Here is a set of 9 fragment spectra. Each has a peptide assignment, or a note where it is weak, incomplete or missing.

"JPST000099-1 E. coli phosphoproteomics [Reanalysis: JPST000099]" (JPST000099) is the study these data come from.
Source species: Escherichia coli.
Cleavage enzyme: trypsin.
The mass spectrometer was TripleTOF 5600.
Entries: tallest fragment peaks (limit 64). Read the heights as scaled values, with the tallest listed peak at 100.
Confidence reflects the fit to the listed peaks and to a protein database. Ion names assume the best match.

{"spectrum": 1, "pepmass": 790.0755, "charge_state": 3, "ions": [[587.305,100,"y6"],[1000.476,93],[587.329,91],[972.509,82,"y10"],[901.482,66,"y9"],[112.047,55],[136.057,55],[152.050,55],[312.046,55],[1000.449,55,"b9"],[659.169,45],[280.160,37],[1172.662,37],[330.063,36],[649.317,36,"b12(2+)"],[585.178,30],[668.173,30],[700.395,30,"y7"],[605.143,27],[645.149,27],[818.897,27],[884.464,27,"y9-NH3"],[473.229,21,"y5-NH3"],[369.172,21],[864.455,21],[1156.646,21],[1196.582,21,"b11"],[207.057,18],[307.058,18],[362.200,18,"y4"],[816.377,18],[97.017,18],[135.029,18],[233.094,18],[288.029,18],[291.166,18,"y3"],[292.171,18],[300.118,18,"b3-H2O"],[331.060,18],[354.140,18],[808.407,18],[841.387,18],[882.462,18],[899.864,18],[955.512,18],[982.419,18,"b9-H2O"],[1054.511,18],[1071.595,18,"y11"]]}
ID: SQ(deam)TVHFQGNPVTVANSIPQAGSK
Confidence: 70%
Alternative assignments: SQTVHFQGN(deam)PVTVANSIPQAGSK 10%; SQTVHFQ(deam)GNPVTVANSIPQAGSK 5%
The fragments leave the site open.

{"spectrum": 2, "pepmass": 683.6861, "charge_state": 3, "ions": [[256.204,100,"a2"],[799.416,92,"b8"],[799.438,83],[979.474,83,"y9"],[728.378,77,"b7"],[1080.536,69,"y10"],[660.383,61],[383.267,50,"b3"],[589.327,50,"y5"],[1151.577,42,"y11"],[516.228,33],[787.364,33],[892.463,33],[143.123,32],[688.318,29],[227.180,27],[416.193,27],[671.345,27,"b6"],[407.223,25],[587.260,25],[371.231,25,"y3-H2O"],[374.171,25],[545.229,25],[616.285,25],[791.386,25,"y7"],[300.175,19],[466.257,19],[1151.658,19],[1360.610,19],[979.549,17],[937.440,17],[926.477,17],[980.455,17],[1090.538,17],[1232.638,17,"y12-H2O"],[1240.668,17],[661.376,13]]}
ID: (cam)-IIVAC(cam)GGAVATSTMAAEEIK
Confidence: 35%

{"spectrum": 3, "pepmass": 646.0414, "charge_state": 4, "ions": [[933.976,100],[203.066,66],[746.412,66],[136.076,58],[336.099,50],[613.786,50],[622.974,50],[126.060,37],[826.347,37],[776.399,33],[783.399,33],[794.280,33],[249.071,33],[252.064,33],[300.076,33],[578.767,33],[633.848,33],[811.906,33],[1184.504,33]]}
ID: unidentified

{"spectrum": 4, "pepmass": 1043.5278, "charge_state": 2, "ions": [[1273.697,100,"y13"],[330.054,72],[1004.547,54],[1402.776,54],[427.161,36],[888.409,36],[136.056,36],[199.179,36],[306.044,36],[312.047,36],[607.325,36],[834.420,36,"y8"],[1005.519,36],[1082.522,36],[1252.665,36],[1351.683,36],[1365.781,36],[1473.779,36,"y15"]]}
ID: EGEPAEAEIGVAVIDCGGTLR
Confidence: 50%

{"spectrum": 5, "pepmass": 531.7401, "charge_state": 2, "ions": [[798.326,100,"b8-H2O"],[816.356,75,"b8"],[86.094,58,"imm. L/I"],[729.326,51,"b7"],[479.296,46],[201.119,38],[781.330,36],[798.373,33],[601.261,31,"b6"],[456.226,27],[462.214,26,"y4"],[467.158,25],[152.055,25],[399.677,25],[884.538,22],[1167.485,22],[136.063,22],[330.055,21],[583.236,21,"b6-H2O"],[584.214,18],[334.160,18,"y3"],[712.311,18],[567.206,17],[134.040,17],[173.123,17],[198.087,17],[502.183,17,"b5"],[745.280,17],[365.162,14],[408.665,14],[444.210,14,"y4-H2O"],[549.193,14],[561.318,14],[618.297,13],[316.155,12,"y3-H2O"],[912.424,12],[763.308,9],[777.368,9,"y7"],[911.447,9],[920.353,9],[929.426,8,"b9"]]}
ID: NNGSEVQSLD
Confidence: 98%
Mods: none
Calculated mass: 1061.4625 Da
Mass error: +2.9 ppm
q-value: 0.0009

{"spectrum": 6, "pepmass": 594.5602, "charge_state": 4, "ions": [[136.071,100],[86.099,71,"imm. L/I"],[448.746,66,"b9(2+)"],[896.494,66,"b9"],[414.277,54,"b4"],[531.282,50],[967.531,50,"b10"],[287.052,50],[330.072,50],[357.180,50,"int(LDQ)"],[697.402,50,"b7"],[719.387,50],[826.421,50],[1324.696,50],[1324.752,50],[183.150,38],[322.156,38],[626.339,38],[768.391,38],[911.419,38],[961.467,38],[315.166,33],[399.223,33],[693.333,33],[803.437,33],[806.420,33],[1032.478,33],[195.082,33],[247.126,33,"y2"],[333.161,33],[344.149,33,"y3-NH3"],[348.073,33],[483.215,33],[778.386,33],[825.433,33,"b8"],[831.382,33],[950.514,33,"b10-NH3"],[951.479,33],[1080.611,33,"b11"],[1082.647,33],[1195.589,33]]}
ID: ATLKPEGQAALDQLYSQLSNLD
Confidence: 90%
Mods: none
Calculated mass: 2374.2016 Da
Mass error: +4.2 ppm
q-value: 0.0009

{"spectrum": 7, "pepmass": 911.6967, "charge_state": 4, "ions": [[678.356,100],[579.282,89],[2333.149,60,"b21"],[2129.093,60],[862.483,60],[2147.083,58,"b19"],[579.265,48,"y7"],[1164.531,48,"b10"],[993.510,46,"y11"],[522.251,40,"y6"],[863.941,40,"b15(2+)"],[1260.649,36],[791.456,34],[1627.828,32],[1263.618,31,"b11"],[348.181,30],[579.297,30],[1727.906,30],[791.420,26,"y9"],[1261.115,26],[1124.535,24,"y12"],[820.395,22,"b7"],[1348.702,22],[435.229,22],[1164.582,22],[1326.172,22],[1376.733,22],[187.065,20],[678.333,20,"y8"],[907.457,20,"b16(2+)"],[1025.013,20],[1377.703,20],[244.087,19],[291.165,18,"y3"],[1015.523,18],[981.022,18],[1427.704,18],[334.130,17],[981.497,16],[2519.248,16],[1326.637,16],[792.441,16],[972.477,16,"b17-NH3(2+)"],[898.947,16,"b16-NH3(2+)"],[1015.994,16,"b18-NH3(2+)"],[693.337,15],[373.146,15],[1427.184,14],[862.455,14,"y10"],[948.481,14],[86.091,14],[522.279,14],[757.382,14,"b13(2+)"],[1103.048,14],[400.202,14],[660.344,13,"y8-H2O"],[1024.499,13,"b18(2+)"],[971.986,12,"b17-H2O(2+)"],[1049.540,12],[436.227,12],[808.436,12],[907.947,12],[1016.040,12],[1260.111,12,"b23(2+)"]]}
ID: RYQEGSVQTDVLHNVSFSVGEGEMMAIVGSSGSGK selected as M+1
Confidence: 99%
Mods: none
Calculated mass: 3641.7090 Da
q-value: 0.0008

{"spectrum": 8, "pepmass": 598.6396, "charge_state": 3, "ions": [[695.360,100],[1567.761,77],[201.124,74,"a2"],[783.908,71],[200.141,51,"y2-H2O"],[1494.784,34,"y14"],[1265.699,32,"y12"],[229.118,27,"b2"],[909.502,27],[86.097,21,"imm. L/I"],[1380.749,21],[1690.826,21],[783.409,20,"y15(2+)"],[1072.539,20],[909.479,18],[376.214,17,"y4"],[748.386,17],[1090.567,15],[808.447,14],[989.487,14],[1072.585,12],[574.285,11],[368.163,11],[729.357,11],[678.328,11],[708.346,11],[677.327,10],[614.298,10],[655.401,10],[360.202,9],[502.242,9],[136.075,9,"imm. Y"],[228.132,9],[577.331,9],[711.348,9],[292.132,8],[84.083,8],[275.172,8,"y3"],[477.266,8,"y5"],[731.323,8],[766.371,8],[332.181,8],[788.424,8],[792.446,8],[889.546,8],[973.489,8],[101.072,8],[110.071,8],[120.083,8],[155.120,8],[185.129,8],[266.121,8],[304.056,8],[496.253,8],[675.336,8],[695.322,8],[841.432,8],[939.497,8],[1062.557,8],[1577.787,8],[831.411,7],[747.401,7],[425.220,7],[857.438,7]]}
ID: DLANDGYRAIQ(deam)VTTGAK
Confidence: 35%
Alternative assignments: DLAN(deam)DGYRAIQVTTGAK 15%
The fragments leave the site open.

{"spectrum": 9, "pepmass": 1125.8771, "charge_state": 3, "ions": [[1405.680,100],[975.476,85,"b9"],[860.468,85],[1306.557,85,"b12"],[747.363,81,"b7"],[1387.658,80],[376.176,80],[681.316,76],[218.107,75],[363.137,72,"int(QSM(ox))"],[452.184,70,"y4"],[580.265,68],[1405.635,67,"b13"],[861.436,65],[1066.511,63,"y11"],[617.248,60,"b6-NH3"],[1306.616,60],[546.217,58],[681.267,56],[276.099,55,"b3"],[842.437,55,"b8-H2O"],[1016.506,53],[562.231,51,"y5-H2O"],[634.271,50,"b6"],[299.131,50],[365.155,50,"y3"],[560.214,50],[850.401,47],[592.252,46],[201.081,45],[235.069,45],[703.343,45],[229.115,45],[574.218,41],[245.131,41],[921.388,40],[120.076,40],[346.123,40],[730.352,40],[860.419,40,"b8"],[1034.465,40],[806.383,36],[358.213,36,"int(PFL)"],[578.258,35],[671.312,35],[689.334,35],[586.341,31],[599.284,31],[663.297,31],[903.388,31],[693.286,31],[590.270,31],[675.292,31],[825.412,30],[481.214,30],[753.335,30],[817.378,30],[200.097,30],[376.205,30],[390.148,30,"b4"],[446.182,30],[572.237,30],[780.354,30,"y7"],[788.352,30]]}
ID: SGMNPFLLDSEDVFIDLLTDSGTGAVTQSM(ox)QA
Confidence: 90%
Mods: oxidation on M30
Calculated mass: 3374.5534 Da
Mass error: +16.6 ppm
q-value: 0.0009